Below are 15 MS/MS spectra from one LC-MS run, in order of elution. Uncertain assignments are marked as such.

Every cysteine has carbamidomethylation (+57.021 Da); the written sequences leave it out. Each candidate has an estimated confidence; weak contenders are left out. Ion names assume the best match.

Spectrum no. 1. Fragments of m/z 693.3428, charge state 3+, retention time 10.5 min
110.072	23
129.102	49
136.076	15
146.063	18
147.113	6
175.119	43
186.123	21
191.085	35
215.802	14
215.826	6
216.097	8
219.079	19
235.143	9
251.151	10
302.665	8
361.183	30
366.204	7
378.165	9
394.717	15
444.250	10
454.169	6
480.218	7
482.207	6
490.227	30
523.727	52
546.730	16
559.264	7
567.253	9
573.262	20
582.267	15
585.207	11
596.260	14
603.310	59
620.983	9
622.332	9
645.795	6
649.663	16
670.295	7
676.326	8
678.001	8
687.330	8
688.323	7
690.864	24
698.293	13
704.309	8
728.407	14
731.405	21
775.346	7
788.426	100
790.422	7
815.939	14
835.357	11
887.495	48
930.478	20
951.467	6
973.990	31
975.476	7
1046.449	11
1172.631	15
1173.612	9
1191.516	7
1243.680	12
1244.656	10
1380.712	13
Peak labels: immonium H at 110.072; y1 at 175.119; GK internal at 186.123; a2 at 191.085; b2 at 219.079; HI internal at 251.151; y3 at 361.183; y6 2+ at 366.204; y7 2+ at 394.717; y8 2+ at 444.250; b10 2+ at 482.207; y4 at 490.227; b11 2+ at 546.730; b6 at 585.207; b12 2+ at 596.260; y5 at 603.310; y12 2+ at 622.332; b13 2+ at 645.795; y19 3+ at 649.663; a7 at 670.295; prec-H2O 3+ at 687.330; y13 2+ at 690.864; b7 at 698.293; y6 at 731.405; y7 at 788.426; y15 2+ at 815.939; b8 at 835.357; y8 at 887.495; y18 2+ at 930.478; y19 2+ at 973.990; y11 at 1172.631; b12 at 1191.516; y12 at 1243.680; y13 at 1380.712
Possible sequences:
#1 MSGGDHIHAGT(+27.99)VVGKLEGER (confidence 90%)
Formula: C86H140N28O30S
Error: +2.6 ppm
Bonds covered: 16 of 19
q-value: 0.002
Residues whose order the peaks leave open: G3-D5, G18-E19

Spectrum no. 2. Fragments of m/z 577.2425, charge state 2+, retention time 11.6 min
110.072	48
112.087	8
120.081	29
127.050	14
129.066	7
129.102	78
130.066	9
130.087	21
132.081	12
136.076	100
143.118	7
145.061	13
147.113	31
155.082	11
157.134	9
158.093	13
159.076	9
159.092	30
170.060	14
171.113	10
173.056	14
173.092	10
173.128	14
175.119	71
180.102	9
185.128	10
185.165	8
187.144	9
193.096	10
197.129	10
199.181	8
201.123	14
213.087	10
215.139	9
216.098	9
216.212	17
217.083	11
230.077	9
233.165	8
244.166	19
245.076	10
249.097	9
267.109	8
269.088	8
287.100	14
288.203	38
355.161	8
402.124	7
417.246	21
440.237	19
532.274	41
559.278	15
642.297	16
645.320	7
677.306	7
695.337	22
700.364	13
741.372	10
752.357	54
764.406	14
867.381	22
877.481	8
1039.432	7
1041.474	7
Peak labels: immonium R-NH3 at 112.087; immonium Y at 136.076; a2 at 145.061; y1-NH3 at 158.093; b2 at 173.056; y1 at 175.119; b3-H2O at 269.088; b3 at 287.100; y2 at 288.203; b4 at 402.124; y3 at 417.246; y4 at 532.274; y5 at 695.337; y6 at 752.357; y7 at 867.381
Possible sequences:
#1 N(+0.98)GNDGYDEIR (confidence 95%)
Formula: C46H68N14O21
Error: +1.8 ppm
Bonds covered: 8 of 9
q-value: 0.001
Residues whose order the peaks leave open: N1-G2

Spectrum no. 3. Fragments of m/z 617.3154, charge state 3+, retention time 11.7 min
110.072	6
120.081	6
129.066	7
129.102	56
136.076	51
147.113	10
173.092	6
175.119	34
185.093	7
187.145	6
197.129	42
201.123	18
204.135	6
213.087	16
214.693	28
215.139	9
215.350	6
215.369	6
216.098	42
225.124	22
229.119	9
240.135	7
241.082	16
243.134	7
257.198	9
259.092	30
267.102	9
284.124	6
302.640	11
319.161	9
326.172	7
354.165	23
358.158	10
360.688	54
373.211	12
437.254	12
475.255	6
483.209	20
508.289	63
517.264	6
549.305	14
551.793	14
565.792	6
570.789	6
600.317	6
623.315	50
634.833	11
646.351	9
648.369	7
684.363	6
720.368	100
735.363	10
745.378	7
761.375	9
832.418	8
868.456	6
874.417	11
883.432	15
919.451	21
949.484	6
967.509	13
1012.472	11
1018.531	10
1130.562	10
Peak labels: immonium Y at 136.076; y1 at 175.119; PD-CO internal at 185.093; PD internal at 213.087; a2 at 215.139; b2-H2O at 225.124; EE(-18.01) internal at 241.082; b2 at 243.134; KK internal at 257.198; PDA internal at 284.124; b3-H2O at 354.165; y6 2+ at 360.688; y3 at 437.254; b8-H2O 2+ at 475.255; b4 at 483.209; y4 at 508.289; KKEY internal at 549.305; b9 2+ at 565.792; y9 2+ at 570.789; y5 at 623.315; y10 2+ at 634.833; y11 2+ at 684.363; y6 at 720.368; y7 at 883.432; b8 at 967.509; y8 at 1012.472; b9 at 1130.562
Possible sequences:
#1 ELEE(-18.01)VKKEYPDAYVR (confidence 45%)
#2 ELE(-18.01)EVKKEYPDAYVR (confidence 40%)
The site of the modification is ambiguous.

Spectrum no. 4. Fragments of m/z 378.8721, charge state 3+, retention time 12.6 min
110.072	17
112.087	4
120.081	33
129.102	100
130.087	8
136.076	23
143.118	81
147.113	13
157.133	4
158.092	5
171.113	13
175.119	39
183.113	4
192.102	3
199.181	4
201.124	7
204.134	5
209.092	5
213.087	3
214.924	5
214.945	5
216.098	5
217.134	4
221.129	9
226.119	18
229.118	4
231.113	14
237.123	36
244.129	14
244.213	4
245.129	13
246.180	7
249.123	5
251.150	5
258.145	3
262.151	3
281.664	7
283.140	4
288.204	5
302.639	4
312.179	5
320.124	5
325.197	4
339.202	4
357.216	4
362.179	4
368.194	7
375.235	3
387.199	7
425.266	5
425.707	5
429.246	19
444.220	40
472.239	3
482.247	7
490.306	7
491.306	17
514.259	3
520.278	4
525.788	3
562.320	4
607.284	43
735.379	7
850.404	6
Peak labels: immonium R-NH3 at 112.087; immonium Y at 136.076; a2 at 143.118; y1-NH3 at 158.092; b2 at 171.113; y1 at 175.119; LDK internal at 357.216; y6 2+ at 368.194; y3 at 387.199; y7 2+ at 425.707; y4 at 444.220; y8 2+ at 482.247; LDKY internal at 520.278; y5 at 607.284; y6 at 735.379; y7 at 850.404
Possible sequences:
#1 GLLDKYGPDR selected as M+1 (confidence 99%)
Formula: C50H80N14O16
Bonds covered: 7 of 9
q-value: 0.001
Residues whose order the peaks leave open: G1-L2, P8-D9

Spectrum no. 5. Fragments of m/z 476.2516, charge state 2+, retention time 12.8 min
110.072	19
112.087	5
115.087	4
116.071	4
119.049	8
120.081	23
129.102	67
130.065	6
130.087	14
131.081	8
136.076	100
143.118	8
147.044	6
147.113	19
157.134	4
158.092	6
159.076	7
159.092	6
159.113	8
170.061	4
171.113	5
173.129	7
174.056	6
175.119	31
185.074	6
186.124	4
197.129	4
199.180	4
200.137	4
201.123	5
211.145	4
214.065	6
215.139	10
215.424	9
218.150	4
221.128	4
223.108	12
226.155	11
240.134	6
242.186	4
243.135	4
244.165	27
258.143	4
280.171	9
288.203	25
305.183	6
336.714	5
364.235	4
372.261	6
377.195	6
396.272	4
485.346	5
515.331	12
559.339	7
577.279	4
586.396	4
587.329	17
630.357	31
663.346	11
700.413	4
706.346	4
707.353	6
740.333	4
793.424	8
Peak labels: immonium R-NH3 at 112.087; a2 at 131.081; immonium Y at 136.076; y1-NH3 at 158.092; b2 at 159.076; y1 at 175.119; y2 at 288.203; y5 at 515.331; y6 at 630.357; y7 at 793.424
Possible sequences:
#1 ASYN(+0.98)GGLLR (confidence 99%)
Formula: C41H66N12O14
Error: +6.8 ppm
Bonds covered: 5 of 8
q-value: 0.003
Residues whose order the peaks leave open: A1-S2, G5-L7

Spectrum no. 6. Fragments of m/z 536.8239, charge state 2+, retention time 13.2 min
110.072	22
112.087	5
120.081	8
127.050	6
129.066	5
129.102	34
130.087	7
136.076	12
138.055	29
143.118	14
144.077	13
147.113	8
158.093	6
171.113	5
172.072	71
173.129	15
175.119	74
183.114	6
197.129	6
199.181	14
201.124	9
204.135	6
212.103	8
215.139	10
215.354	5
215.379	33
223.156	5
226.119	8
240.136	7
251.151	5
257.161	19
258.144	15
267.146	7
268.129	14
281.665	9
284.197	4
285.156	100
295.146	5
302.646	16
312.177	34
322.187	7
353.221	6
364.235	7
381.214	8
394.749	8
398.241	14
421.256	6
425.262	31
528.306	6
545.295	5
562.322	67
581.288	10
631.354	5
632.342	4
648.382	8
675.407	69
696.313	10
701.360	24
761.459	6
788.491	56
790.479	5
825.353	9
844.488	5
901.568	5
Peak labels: immonium H at 110.072; immonium R-NH3 at 112.087; GL-CO internal at 143.118; a2 at 144.077; y1-NH3 at 158.093; GL internal at 171.113; b2 at 172.072; y1 at 175.119; LH-CO internal at 223.156; LH internal at 251.151; a3 at 257.161; b3-H2O at 267.146; b3-NH3 at 268.129; y4 2+ at 281.665; GLL internal at 284.197; b3 at 285.156; y2 at 312.177; LLH internal at 364.235; b4-NH3 at 381.214; y6 2+ at 394.749; b4 at 398.241; y3 at 425.262; prec-NH3 2+ at 528.306; y4-NH3 at 545.295; y4 at 562.322; b6-NH3 at 631.354; b6 at 648.382; y5 at 675.407; y6 at 788.491; y7 at 901.568
Possible sequences:
#1 NGLLLHIHR (confidence 99%)
Formula: C48H81N17O11
Error: +2.9 ppm
Bonds covered: 7 of 8
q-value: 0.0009
Termini: one end was not made by the enzyme
Residues whose order the peaks leave open: N1-G2

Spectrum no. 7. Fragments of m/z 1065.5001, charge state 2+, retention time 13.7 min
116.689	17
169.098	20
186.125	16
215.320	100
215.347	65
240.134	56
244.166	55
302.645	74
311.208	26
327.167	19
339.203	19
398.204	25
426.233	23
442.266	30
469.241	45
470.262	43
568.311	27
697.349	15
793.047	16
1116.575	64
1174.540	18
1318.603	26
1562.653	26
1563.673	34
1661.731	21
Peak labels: none
Possible sequences: not identified

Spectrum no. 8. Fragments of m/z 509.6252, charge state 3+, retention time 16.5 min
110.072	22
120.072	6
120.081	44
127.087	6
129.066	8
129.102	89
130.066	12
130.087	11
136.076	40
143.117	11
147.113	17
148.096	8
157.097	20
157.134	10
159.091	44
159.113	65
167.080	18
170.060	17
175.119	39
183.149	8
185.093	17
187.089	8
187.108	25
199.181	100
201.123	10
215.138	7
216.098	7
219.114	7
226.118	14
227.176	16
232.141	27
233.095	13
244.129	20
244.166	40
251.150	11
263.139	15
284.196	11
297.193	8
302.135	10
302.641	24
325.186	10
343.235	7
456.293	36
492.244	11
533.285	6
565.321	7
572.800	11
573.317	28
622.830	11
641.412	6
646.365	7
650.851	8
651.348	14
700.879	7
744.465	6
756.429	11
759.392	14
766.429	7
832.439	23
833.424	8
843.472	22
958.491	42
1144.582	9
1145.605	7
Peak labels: y1 at 175.119; a2 at 199.181; GVS-H2O internal at 226.118; b2 at 227.176; GVS internal at 244.129; b3 at 284.196; KPA internal at 297.193; SVD internal at 302.135; y4 at 456.293; y11 2+ at 572.800; y6 at 641.412; y13 2+ at 650.851; y7 at 756.429; y8 at 843.472; y9 at 958.491; y11 at 1144.582
Possible sequences:
#1 IIGVSVDSS(+27.99)GKPALR (confidence 80%)
#2 IIGVSVDS(+27.99)SGKPALR (confidence 10%)
The site of the modification is ambiguous.

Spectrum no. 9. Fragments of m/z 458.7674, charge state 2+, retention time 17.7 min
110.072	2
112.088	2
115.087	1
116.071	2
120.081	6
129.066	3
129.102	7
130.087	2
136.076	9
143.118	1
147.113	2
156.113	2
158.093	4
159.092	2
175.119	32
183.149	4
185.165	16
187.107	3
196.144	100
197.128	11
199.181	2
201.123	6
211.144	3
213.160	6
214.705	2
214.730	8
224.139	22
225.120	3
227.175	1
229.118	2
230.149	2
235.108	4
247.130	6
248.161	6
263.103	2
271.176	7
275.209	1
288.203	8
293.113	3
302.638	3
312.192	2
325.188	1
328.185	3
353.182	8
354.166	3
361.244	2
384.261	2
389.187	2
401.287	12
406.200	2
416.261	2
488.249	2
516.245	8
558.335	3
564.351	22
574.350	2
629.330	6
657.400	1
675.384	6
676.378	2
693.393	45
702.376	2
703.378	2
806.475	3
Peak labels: none
Possible sequences: unknown

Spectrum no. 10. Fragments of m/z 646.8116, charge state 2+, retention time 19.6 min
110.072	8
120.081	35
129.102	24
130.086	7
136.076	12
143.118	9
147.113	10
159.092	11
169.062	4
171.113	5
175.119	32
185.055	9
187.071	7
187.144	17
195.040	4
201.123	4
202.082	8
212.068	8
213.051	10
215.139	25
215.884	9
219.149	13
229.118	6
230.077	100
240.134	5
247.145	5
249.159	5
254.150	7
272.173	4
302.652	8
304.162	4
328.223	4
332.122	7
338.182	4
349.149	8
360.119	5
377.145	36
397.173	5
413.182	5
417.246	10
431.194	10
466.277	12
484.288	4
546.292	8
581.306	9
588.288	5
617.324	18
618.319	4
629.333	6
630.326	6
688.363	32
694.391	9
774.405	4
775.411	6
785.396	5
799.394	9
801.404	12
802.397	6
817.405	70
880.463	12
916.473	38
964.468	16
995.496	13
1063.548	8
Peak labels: immonium F at 120.081; y1 at 175.119; VE-CO internal at 201.123; a2 at 202.082; b2-H2O at 212.068; b2-NH3 at 213.051; FV-CO internal at 219.149; VE internal at 229.118; b2 at 230.077; FV internal at 247.145; y2 at 304.162; a3 at 349.149; b3-NH3 at 360.119; b3 at 377.145; y3 at 417.246; y4 at 546.292; y5 at 617.324; y6 at 688.363; y7-H2O at 799.394; y7 at 817.405; y8 at 916.473; y9 at 1063.548
Possible sequences:
#1 N(+0.98)NFVEAAELER (confidence 75%)
#2 NN(+0.98)FVEAAELER (confidence 25%)
The site of the modification is ambiguous.

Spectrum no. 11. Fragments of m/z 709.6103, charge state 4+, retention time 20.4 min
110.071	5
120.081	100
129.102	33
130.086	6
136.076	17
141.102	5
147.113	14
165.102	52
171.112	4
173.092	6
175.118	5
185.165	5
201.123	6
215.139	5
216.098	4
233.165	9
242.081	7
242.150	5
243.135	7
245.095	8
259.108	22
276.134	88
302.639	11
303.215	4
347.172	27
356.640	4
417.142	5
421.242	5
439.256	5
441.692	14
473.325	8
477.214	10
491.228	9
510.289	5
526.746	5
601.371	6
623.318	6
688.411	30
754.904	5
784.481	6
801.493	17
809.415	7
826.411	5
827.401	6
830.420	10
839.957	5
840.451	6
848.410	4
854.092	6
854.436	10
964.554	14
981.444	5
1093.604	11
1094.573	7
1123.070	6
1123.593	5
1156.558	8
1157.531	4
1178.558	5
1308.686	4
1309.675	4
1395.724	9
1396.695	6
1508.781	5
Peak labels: immonium H at 110.071; immonium F at 120.081; y1-H2O at 129.102; y1-NH3 at 130.086; immonium Y at 136.076; y1 at 147.113; VA internal at 171.112; LS internal at 201.123; SQ internal at 216.098; PM(+15.99) internal at 245.095; b2-NH3 at 259.108; b2 at 276.134; y2 at 303.215; b3 at 347.172; PM(+15.99)GD internal at 417.142; y4 at 473.325; y5 at 601.371; y6 at 688.411; y13 2+ at 754.904; y7-NH3 at 784.481; y7 at 801.493; y23 3+ at 830.420; y15 2+ at 839.957; y24 3+ at 854.092; y8 at 964.554; y9 at 1093.604; y20 2+ at 1094.573; y21 2+ at 1123.070; y11 at 1308.686; y12 at 1395.724; y13 at 1508.781
Possible sequences:
#1 FQAPM(+15.99)GDGTHVAVLSSQEYISQGLRK (confidence 99%)
Formula: C123H195N35O40S
Error: +3.5 ppm
Bonds covered: 16 of 25
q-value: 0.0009
Termini: one end was not made by the enzyme
Residues whose order the peaks leave open: F1-Q2, P4-M5, D7-V11, A12-V13, S16-Q17, G23-L24

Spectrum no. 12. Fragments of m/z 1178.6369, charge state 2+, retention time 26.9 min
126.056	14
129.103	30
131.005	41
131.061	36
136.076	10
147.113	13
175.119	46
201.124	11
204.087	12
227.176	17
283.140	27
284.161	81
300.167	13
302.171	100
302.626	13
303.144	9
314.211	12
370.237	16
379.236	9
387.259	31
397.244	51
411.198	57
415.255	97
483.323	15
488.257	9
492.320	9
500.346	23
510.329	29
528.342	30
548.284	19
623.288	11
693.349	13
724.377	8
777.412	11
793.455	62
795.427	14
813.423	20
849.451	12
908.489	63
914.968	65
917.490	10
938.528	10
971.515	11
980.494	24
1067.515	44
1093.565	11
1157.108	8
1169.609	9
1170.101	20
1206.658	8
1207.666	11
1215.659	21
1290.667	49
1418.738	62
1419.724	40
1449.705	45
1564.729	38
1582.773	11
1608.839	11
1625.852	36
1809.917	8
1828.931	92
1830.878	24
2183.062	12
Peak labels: immonium Y at 136.076; y1 at 175.119; y4 at 488.257; y6 at 724.377; y7 at 795.427; y8 at 908.489; y16 2+ at 917.490; prec-NH3 2+ at 1169.609; prec-NH3 2+ isotope at 1170.101
Possible sequences:
#1 TYGLSPDKETLEILAHVANQR selected as M+1 (confidence 65%)
#2 AFSSM(+15.99)VLIIRELQSFALQMR (confidence 10%)
The evidence is split between these peptides.

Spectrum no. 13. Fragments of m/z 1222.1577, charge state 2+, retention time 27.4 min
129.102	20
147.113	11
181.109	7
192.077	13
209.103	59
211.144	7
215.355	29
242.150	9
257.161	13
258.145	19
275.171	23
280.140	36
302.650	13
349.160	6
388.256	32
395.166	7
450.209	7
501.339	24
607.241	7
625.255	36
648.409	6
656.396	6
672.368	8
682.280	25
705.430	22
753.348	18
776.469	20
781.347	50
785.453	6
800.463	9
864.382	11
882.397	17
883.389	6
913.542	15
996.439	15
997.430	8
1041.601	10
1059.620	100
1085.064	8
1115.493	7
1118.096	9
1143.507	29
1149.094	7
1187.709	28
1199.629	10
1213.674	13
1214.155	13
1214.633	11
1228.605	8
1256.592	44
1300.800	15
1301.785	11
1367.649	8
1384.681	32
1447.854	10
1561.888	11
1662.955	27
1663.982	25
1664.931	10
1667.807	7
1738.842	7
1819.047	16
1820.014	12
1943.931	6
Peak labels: y1-H2O at 129.102; y1 at 147.113; a2 at 181.109; b2 at 209.103; LQ internal at 242.150; y2-H2O at 257.161; y2-NH3 at 258.145; y2 at 275.171; b3 at 280.140; y3 at 388.256; b4 at 395.166; y4 at 501.339; b6-H2O at 607.241; b6 at 625.255; y5 at 648.409; b7 at 682.280; y6 at 705.430; a8 at 753.348; y7 at 776.469; b8 at 781.347; b9-H2O at 864.382; b9 at 882.397; b10 at 996.439; y10-H2O at 1041.601; y10 at 1059.620; b21 2+ at 1085.064; y21 2+ at 1118.096; b11 at 1143.507; b22 2+ at 1149.094; y11 at 1187.709; b12 at 1256.592; y12 at 1300.800; b13-NH3 at 1367.649; b13 at 1384.681; y13 at 1447.854; y14 at 1561.888; y15 at 1662.955; y17 at 1819.047
Possible sequences:
#1 AHAS(+27.99)TEGVTNFLKPSVAGFLLQK (confidence 55%)
#2 AHAST(+27.99)EGVTNFLKPSVAGFLLQK (confidence 25%)
The site of the modification is ambiguous.

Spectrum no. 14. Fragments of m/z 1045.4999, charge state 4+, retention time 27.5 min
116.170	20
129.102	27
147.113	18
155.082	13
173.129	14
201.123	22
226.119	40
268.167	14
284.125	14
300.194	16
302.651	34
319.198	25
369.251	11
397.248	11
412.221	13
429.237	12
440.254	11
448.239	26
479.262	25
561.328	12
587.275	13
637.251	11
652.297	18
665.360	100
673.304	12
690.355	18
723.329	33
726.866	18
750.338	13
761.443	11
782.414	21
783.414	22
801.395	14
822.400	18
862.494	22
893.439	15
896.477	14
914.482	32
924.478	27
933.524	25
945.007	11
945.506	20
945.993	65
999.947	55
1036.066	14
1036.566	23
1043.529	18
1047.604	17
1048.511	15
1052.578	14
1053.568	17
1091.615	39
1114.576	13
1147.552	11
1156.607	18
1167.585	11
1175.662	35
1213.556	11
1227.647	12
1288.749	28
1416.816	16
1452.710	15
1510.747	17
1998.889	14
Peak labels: y1-H2O at 129.102; y1 at 147.113; a2 at 173.129; b2 at 201.123; b5 at 587.275; y8 at 690.355; b6 at 750.338; y10 at 924.478; y19 2+ at 999.947; b9 at 1048.511; y22-H2O 2+ at 1147.552; y12 at 1213.556; y19 at 1998.889
Possible sequences:
#1 ISQEEYLNAPGETFSVTLTVPGTYGFYCEPHAGAGMVGK selected as M+1 (confidence 60%)

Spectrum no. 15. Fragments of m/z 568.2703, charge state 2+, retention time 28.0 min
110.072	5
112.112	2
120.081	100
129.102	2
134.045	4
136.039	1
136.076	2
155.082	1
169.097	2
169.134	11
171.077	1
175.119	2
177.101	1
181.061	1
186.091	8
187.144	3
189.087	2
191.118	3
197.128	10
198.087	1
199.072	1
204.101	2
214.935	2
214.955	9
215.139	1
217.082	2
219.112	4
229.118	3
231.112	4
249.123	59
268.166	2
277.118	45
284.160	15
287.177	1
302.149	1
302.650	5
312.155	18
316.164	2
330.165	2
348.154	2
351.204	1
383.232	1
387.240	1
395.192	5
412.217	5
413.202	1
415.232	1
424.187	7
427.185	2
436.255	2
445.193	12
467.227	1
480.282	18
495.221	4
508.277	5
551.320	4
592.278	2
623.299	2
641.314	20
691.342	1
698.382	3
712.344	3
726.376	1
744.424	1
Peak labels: immonium F at 120.081; y1 at 134.045; AP internal at 169.097; PV-CO internal at 169.134; DT(-18.01)-CO internal at 171.077; DT(-18.01)-H2O internal at 181.061; FA-CO internal at 191.118; PV internal at 197.128; DT(-18.01) internal at 199.072; FA internal at 219.112; y2-H2O at 229.118; a2 at 249.123; APV internal at 268.166; b2 at 277.118; y3-H2O at 312.155; FAP internal at 316.164; y3 at 330.165; EFA internal at 348.154; PVDT(-18.01) internal at 395.192; FAPV internal at 415.232; b3 at 424.187; y4-H2O at 427.185; y4 at 445.193; a4 at 467.227; b4 at 495.221; PVDT(-18.01)I internal at 508.277; b5 at 592.278; y6-H2O at 623.299; y6 at 641.314; b6 at 691.342; y7 at 712.344
Possible sequences:
#1 FEFAPVDT(-18.01)ID (confidence 40%)
#2 FEFAPVDTID(-18.01) (confidence 35%)
#3 FEFAPVD(-18.01)TID (confidence 15%)
The site of the modification is ambiguous.

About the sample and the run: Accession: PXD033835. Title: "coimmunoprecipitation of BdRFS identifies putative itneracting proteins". The sample comes from Brachypodium distachyon. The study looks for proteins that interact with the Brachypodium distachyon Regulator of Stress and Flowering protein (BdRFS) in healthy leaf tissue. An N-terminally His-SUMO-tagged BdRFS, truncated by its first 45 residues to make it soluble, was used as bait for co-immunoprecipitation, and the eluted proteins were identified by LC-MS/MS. Conditions of this sample: material: leaf; health: healthy; extract: co-immunoprecipitation eluate, in-gel trypsin digest. Proteolytic enzyme: trypsin. The measurements used Q Exactive HF as the mass spectrometer and HCD for fragmentation.